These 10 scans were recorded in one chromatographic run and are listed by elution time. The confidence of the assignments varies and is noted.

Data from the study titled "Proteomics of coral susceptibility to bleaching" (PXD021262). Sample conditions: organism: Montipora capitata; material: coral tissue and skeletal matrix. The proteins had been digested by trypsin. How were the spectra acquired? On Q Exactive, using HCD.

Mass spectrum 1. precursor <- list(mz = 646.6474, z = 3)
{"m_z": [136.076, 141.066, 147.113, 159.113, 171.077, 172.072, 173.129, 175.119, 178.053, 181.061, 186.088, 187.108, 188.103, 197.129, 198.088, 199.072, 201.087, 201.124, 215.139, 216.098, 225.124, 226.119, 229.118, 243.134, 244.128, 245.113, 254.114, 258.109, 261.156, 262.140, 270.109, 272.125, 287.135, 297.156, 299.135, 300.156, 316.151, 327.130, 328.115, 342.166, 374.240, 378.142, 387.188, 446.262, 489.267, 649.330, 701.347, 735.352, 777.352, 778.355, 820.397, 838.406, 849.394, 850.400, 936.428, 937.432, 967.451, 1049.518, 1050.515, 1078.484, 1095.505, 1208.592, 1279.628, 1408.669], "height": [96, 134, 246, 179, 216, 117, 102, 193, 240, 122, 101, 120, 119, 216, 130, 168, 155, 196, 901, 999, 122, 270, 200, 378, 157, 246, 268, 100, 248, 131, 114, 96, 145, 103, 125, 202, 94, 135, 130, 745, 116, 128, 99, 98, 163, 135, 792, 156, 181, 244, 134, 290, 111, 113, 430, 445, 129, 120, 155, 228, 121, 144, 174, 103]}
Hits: no confident match
Neutral mass: 1936.920 Da

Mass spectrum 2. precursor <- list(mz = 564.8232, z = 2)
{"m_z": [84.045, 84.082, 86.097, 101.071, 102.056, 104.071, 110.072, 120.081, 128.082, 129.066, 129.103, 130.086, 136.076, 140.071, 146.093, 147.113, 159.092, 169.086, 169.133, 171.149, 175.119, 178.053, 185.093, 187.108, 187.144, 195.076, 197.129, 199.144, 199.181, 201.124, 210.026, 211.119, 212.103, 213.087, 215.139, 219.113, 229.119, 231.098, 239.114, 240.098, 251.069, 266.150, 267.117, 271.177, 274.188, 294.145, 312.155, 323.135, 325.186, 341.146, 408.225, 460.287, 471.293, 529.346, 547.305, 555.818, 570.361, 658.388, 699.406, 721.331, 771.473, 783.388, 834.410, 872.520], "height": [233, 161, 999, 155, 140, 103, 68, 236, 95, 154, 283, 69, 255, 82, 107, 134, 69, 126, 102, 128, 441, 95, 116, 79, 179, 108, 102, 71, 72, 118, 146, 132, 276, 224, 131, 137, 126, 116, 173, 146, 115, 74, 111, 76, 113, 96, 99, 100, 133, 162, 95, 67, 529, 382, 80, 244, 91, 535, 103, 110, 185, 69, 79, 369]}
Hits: {"ETVVEVPNIK with an M+1 precursor": 0.99}
Neutral mass: 1127.632 Da (M+1 peak); Residues whose order the peaks leave open: E1-T2, P7-I9
Identified fragments: {"86.097": "imm(L/I)", "471.293": "y4", "129.103": "y1-H2O", "84.045": "imm(E-H2O)", "213.087": "b2-H2O", "84.082": "imm(K-NH3)", "102.056": "a1", "147.113": "y1", "325.186": "int PNI", "231.098": "b2", "699.406": "y6", "312.155": "b3-H2O", "570.361": "y5", "130.086": "y1-NH3"}

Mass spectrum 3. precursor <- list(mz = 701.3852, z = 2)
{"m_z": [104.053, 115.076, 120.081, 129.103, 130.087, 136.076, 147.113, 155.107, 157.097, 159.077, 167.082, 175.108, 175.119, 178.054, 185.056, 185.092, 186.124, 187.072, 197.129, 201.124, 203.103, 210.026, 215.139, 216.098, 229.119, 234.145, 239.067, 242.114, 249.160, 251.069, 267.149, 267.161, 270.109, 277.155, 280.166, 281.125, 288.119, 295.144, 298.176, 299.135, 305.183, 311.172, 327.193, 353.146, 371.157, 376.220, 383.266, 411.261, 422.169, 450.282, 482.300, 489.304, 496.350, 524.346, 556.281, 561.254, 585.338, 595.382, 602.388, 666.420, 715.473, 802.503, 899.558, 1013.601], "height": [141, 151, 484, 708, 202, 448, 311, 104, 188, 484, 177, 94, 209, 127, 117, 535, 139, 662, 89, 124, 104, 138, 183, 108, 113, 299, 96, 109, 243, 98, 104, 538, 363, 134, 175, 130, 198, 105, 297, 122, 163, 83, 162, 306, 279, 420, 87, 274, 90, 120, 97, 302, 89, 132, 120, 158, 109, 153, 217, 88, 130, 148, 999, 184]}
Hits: {"DATTNPSLLLAASK": 0.99}
Error: +3.4 ppm; Neutral mass: 1400.756 Da; Specificity: one end was not made by the enzyme; Residues whose order the peaks leave open: D1-A2
Identified fragments: {"899.558": "y9", "129.103": "y1-H2O", "187.072": "b2", "159.077": "a2", "376.220": "y4", "270.109": "b3-H2O", "147.113": "y1", "489.304": "y5", "234.145": "y2", "298.176": "int PSL", "371.157": "b4-H2O", "411.261": "int PSLL", "602.388": "y6", "130.087": "y1-NH3", "288.119": "b3", "1013.601": "y10", "280.166": "int PSL-H2O", "305.183": "y3", "595.382": "int PSLLLA", "802.503": "y8", "524.346": "int PSLLL", "281.125": "int NPS-H2O", "715.473": "y7", "299.135": "int NPS", "450.282": "y9 2+"}

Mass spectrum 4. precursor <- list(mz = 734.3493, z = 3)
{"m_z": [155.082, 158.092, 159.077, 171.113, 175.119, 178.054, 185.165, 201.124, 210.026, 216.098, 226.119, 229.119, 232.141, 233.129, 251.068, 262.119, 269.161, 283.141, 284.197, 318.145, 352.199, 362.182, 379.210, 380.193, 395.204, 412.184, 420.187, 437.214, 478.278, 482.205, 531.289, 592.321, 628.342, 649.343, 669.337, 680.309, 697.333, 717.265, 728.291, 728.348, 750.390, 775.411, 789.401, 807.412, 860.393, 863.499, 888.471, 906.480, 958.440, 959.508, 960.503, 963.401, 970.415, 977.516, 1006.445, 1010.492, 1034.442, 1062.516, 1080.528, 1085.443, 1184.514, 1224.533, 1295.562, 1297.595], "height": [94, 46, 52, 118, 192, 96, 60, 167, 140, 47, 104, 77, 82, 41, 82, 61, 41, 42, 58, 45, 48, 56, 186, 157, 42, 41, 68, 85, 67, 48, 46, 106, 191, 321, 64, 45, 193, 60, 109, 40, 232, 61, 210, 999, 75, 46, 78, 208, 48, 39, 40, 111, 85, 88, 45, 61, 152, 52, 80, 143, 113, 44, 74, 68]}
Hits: {"GGFPGPQGPYYCAVGTGNVFGR": 0.99}
Error: +4.6 ppm; Neutral mass: 2200.026 Da; Residues whose order the peaks leave open: G1-F3, P4-Y10
Identified fragments: {"807.412": "y8", "649.343": "y6", "750.390": "y7", "789.401": "y8-H2O", "906.480": "y9", "175.119": "y1", "379.210": "y3", "380.193": "int PGPQ", "171.113": "int AV", "592.321": "y5", "226.119": "int PQ", "155.082": "int PG", "977.516": "y10", "437.214": "int PGPQG", "232.141": "y2", "1080.528": "y11", "888.471": "y9-H2O", "1295.562": "b13", "478.278": "y4", "262.119": "b3", "362.182": "y3-NH3", "159.077": "int GT", "1062.516": "y11-H2O", "958.440": "b10", "216.098": "int GTG", "158.092": "y1-NH3", "318.145": "int GPY", "283.141": "int GPQ", "395.204": "y8-H2O 2+", "728.348": "parent-H2O 3+", "960.503": "y10-H2O 13C", "959.508": "y10-H2O"}

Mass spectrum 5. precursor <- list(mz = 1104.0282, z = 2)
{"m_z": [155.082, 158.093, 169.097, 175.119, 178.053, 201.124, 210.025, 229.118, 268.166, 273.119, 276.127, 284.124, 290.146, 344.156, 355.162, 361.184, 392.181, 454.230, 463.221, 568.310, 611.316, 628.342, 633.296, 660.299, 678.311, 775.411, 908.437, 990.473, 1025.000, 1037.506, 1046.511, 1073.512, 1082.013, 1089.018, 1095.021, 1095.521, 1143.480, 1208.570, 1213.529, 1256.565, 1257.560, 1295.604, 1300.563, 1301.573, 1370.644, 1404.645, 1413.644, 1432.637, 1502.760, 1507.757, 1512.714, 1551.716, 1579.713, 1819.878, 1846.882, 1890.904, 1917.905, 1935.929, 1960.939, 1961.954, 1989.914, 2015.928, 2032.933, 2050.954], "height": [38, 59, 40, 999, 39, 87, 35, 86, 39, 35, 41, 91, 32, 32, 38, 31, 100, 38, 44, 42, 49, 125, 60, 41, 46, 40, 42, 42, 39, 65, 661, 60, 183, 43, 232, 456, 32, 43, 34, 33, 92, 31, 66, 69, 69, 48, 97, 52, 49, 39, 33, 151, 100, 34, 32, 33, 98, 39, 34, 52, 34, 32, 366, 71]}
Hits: unknown
Neutral mass: 2206.042 Da

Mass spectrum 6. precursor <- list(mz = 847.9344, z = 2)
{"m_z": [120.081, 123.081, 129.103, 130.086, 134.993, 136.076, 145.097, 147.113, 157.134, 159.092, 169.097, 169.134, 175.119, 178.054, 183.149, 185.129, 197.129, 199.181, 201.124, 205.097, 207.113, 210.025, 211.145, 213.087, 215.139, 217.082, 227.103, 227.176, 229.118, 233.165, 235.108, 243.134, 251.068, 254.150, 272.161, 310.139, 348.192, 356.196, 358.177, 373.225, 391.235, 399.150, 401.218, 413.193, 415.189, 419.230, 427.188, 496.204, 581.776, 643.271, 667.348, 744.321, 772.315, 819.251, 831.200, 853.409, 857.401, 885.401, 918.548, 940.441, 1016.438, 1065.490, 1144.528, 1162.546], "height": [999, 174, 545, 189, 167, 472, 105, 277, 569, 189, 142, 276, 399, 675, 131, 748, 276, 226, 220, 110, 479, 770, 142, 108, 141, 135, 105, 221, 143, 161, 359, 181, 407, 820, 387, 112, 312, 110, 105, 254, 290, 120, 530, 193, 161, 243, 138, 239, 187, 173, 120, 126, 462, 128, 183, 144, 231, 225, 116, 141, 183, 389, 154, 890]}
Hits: {"AISFIPPDGEFELMK with an M+1 precursor": 0.99}
Neutral mass: 1693.854 Da (M+1 peak); Residues whose order the peaks leave open: A1-I2, P7-D8, G9-E10, F11-E12, L13-M14
Identified fragments: {"120.081": "imm(F)", "1162.546": "y10", "254.150": "b3-H2O", "185.129": "b2", "157.134": "a2", "129.103": "y1-H2O", "401.218": "b4-H2O", "1065.490": "y9", "272.161": "b3", "348.192": "int ISF", "391.235": "y3", "147.113": "y1", "373.225": "y3-H2O", "419.230": "b4", "496.204": "int PPDGE", "130.086": "y1-NH3", "581.776": "y10 2+", "643.271": "int PPDGEF", "1144.528": "y10-H2O", "853.409": "y7", "667.348": "y5", "399.150": "int PDGE", "310.139": "int PPD"}

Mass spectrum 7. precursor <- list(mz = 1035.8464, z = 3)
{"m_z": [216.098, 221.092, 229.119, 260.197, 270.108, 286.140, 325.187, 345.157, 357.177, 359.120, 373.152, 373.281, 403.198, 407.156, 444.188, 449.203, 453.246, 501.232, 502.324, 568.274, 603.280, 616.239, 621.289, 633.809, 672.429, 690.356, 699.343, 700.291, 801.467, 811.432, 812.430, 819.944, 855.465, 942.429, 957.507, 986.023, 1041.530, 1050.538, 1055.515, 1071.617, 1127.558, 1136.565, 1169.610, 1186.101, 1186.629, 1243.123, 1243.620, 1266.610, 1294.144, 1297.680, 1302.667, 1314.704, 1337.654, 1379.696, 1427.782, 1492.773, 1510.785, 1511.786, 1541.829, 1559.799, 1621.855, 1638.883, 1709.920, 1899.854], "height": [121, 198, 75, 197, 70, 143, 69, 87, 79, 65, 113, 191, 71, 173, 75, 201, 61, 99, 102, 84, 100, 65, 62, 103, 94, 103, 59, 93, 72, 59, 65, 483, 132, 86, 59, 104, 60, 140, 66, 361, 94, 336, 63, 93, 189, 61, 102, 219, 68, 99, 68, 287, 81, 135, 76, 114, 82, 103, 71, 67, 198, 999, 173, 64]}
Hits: unassigned
Neutral mass: 3104.517 Da

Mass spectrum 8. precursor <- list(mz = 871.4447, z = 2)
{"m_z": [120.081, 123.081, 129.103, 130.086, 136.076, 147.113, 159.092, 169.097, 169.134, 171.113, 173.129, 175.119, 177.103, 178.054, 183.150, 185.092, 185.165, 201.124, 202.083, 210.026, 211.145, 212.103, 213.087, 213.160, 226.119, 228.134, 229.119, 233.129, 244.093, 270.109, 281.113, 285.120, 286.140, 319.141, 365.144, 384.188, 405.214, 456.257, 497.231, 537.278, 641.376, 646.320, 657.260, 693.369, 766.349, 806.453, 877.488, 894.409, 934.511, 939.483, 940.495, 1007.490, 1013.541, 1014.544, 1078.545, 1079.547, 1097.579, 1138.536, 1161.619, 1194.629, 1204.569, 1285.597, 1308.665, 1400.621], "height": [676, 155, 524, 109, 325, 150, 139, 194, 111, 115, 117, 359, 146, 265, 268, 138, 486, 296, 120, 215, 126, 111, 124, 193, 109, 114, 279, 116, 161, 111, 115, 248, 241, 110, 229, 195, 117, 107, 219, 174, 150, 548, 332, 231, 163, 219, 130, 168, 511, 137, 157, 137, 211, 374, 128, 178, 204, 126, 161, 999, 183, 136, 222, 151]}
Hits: {"VIKDFMIQGGDFTNR with an M+1 precursor": 0.99}
Neutral mass: 1740.875 Da (M+1 peak); Residues whose order the peaks leave open: V1-I2, G9-D11, F12-N14
Identified fragments: {"120.081": "imm(F)", "185.165": "a2", "1014.544": "b9-H2O", "175.119": "y1", "213.160": "b2", "537.278": "y4", "894.409": "y8", "766.349": "y7", "1400.621": "y12", "1007.490": "y9", "1285.597": "y11", "1138.536": "y10"}

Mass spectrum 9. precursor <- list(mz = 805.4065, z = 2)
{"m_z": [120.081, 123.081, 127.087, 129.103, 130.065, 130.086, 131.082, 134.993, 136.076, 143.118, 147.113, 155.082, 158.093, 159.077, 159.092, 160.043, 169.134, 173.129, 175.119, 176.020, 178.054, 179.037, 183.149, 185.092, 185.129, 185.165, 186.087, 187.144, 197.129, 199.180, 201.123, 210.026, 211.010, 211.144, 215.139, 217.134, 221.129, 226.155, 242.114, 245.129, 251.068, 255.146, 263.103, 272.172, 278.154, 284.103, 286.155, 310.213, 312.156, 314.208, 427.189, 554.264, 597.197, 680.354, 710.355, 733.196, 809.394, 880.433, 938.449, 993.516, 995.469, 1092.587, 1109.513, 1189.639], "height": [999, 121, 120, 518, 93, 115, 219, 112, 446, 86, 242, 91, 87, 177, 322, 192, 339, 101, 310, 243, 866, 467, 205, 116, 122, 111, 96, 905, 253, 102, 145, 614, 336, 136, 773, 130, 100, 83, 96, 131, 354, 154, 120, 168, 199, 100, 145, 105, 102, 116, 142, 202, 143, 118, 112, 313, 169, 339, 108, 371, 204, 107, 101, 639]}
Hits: {"TIVWNGPMGVFEMK with an M+1 precursor": 0.99}
Neutral mass: 1608.798 Da (M+1 peak); Residues whose order the peaks leave open: T1-I2, P7-M8, G9-V10, F11-E12
Identified fragments: {"120.081": "imm(F)", "187.144": "a2", "215.139": "b2", "129.103": "y1-H2O", "159.092": "imm(W)", "197.129": "b2-H2O", "147.113": "y1", "995.469": "y9", "554.264": "y4", "278.154": "y2", "314.208": "b3", "130.086": "y1-NH3", "710.355": "y6", "938.449": "y8", "1109.513": "y10"}

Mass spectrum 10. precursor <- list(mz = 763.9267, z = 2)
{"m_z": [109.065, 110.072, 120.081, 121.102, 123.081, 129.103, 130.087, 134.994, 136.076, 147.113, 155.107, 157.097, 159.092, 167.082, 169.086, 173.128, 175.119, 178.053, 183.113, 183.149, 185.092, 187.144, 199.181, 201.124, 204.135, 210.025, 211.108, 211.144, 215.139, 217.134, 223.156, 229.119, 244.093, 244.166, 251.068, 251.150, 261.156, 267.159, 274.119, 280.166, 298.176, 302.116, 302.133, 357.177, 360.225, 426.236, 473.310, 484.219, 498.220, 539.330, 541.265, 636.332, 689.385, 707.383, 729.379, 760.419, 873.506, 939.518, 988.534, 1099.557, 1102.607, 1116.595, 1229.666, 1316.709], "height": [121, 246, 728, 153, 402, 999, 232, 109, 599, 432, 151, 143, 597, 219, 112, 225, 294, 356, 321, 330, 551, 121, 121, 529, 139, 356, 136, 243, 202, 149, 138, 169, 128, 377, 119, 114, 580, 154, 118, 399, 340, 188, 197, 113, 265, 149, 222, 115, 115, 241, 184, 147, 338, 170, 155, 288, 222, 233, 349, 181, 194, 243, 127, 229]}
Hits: none found
Neutral mass: 1525.839 Da